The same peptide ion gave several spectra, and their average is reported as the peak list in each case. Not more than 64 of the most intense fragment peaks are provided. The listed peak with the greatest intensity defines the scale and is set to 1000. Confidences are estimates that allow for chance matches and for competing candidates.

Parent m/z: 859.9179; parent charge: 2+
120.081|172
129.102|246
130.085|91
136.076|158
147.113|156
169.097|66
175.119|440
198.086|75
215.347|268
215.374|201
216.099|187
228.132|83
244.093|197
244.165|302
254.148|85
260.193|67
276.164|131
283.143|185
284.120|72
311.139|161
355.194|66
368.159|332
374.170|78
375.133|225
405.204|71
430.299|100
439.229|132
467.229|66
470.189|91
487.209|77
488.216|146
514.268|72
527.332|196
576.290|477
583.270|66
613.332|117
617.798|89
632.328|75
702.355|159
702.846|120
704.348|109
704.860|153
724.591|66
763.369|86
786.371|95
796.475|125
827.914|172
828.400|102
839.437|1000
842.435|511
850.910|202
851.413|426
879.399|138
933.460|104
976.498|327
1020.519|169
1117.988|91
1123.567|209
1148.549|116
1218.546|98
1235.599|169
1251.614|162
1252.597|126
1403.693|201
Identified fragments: 175.119 -> y1 +R; 276.164 -> y2 +T; 514.268 -> y4 +TH; 613.332 -> y5 +V; 839.437 -> y7 +PE; 976.498 -> y8 +H; 1123.567 -> y9 +F; 1252.597 -> y10 +Q(+0.98); 704.860 -> y12 2+ +GV; 786.371 -> y13 2+ +Y; 311.139 -> b2 +FY; 368.159 -> b3 +G; 467.229 -> b4 +V; 1235.599 -> y10-NH3; 617.798 -> y10-H2O 2+; 283.143 -> a2; 439.229 -> a4; 850.910 -> prec-H2O 2+; 851.413 -> prec-NH3 2+; 120.081 -> imm. F; 136.076 -> imm. Y
ID: FYGVQ(+0.98)FHPEVTHTR
Confidence: confident
Mods: deamidation on Q5; Elemental formula: C80H111N21O22; Calculated monoisotopic mass: 1717.8213 Da; Share of listed intensity explained: 43%; Organism: Escherichia coli; Stretches of unproven order: P8-E9, T11-H12

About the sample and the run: Species of origin: Escherichia coli. Ions fragmented via HCD.